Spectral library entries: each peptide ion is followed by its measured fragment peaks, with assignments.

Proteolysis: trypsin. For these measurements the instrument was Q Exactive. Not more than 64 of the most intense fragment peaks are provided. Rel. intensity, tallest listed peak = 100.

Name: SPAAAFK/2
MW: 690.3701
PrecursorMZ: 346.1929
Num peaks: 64
101.107 4 imm K
110.072 4
115.087 9 internal AA-CO
119.049 3
120.081 93 imm F
129.102 100 y1-H2O+
130.087 43 y1-NH3+
133.061 3
136.076 35
139.086 6
141.102 29 internal PA-CO
143.082 20 internal AA
147.113 62 y1+
157.097 56 a2+
167.082 2 b2-H2O+
169.097 30 internal PA
173.128 6
175.119 7
185.092 21 b2+
186.123 9
191.118 8 internal AF-CO
193.098 7
204.134 12
205.101 2
214.119 37 internal AAA
216.098 4
218.150 5
219.113 3 internal AF
228.134 2 a3+
233.165 6
235.107 2
238.118 8 b3-H2O+
240.134 26 internal PAA
244.128 1
244.165 3
251.102 2
252.945 1
252.976 5
256.129 5 b3+
276.171 7 y2-H2O+
283.176 7
294.181 52 y2+
303.178 3
309.154 2 b4-H2O+
311.171 23 internal PAAA
316.166 2
319.161 5
319.198 3
322.188 2
329.183 1
333.192 10
361.187 2 internal AAAF
365.218 21 y3+
430.244 4
432.247 2
436.256 34 y4+
458.239 1 internal PAAAF
473.283 4
489.249 4
490.260 4
507.292 68 y5+
546.324 4
604.344 48 y6+
865.478 5
Conf.: 0.99

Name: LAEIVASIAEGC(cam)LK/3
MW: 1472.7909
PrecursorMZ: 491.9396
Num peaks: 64
102.056 24 imm E
110.072 12
120.081 24
124.076 11
129.103 35 y1-H2O+
130.086 31 y1-NH3+
133.043 22 imm C(cam)
136.076 6
143.118 6
147.113 35 y1+
152.070 4
155.082 4
157.134 43 a2+
169.060 4
173.092 28 internal AE-CO
173.129 23 internal SI-CO
175.119 7
183.112 5 internal SI-H2O
185.129 62 b2+
185.165 17 internal IV-CO
186.088 5
187.145 4
197.129 8
199.181 6
201.087 56 internal AE
201.124 8 internal SI
213.160 14 internal IV
215.140 22 internal EI-CO
218.059 23 internal GC(cam)
227.177 5
240.135 14
243.134 22 internal EI
246.127 9
254.150 19
258.109 5 internal AEG
260.197 35 y2+
272.168 5
275.136 14
284.196 4 internal IVA
314.171 98 b3+
329.093 23 internal EGC(cam)-H2O
342.204 5 internal EIV
347.103 18 internal EGC(cam)
353.221 6
383.193 15
390.146 6
399.260 12 a4+
412.223 4
413.240 14 internal AEIV
420.230 9 y3+
427.256 20 b4+
443.173 7
472.238 5
477.251 68 y4+
482.265 4
496.275 9
526.325 6 b5+
552.540 4
553.297 7
588.281 15 y5-H2O+
606.292 51 y5+
677.331 100 y6+
790.409 5 y7+
1416.102 5
Conf.: 0.99

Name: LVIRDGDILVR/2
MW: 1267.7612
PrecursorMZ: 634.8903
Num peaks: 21
136.076 7
158.093 6 y1-NH3+
168.038 5
175.119 42 y1+
185.164 31 a2+
199.180 7
208.301 5
213.160 14 b2+
261.089 5
408.824 6
442.564 18
489.920 5
500.358 19 y4+
672.405 10 y6+
769.419 23 b7+
787.430 7 y7+
882.494 18
1039.583 10 y9-NH3+
1268.751 100
1269.659 1
1269.823 30
Conf.: 0.90
Other candidates: LVIRDGDVLIR (prob. 0.10)

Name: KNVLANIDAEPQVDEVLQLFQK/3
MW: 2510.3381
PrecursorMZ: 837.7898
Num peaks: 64
101.072 13 imm Q
102.055 23 imm E
115.087 40
120.081 84 imm F
129.103 34 y1-H2O+
130.086 18 y1-NH3+
136.076 16
147.113 22 y1+
157.098 9
175.120 5
183.113 5
185.165 7 internal VL-CO
198.125 13
201.087 5 internal AE
201.124 9 internal ID-CO
211.145 6
213.161 5 internal VL
215.104 6 internal VD
226.119 100 b2-NH3+
228.135 8 internal NI
229.118 16 internal ID
242.150 23 internal LQ
245.077 15 internal DE
256.165 26
257.162 5 y2-H2O+
258.145 20 y2-NH3+
275.172 15 y2+
276.134 9 internal FQ
288.135 5
325.187 14 b3-NH3+
343.163 9 internal NID
344.147 25 internal VDE
355.234 6 internal LQL
371.168 6
389.216 5 internal QLF
422.241 34 y3+
440.214 23 internal PQVD
443.279 9
455.301 6 b4+
526.337 9 b5+
535.325 31 y4+
555.359 8
569.259 10 internal PQVDE
623.353 8 b6-NH3+
640.379 10 b6+
646.354 6 y5-NH3+
663.386 11 y5+
668.325 5 internal PQVDEV
672.321 10
753.328 5
753.458 8 b7+
776.465 21 y6+
834.410 5
835.455 5
852.408 6
868.484 9 b8+
939.519 11 b9+
1004.562 6 y8+
1068.573 52 b10+
1119.601 36 y9+
1219.662 6
1762.539 6
2113.474 7
2189.133 6
Conf.: 0.99

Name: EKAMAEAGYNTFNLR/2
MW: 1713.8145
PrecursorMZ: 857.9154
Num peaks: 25
129.101 100
136.075 15 imm Y
166.063 6
175.119 16 y1+
200.139 11 internal KA
210.123 9
228.134 26 internal NL
240.134 25 b2-H2O+
258.144 17 b2+
260.579 7
311.173 14 b3-H2O+
329.182 32 b3+
443.932 11
461.182 8
584.568 8
653.829 8
984.486 23 y8+
1055.523 41 y9+
1056.539 14
1057.525 9
1184.566 40 y10+
1255.596 80 y11+
1386.638 15 y12+
1395.679 11
1457.656 63 y13+
Conf.: 0.99